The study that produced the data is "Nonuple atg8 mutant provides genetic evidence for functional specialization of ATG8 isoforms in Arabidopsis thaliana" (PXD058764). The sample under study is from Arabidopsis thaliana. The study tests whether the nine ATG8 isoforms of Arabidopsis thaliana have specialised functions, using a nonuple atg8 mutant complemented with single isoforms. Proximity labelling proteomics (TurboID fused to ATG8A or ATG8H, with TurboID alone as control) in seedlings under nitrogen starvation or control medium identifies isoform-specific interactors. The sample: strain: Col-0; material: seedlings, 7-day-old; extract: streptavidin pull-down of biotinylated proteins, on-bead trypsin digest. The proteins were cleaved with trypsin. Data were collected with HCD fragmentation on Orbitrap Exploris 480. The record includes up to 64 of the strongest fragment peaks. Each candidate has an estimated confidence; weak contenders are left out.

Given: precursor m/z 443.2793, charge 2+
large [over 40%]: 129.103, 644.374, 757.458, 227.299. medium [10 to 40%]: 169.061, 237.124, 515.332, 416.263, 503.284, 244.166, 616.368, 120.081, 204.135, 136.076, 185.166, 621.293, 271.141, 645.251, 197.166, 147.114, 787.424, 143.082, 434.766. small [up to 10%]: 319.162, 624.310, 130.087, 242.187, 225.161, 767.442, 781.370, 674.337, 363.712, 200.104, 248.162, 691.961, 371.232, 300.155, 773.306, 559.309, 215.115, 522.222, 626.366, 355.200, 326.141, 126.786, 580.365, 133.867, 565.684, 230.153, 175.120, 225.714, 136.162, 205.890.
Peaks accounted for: 175.120: y1+, 215.115: y2-NH3+, 225.161: b2-NH3+, 242.187: b2+, 300.155: int(EVA), 371.232: b3+, 416.263: y4+, 434.766: precursor-NH3++, 515.332: y5+, 626.366: y6-H2O+, 644.374: y6+, 757.458: y7+
Possible sequences: {"KLEVALGR": 0.85}
PTMs: none; Precursor error: -0.3 ppm; Cleavages seen: 5 of 7; Observed mass: 884.544 Da; Residues whose order the peaks leave open: A5-G7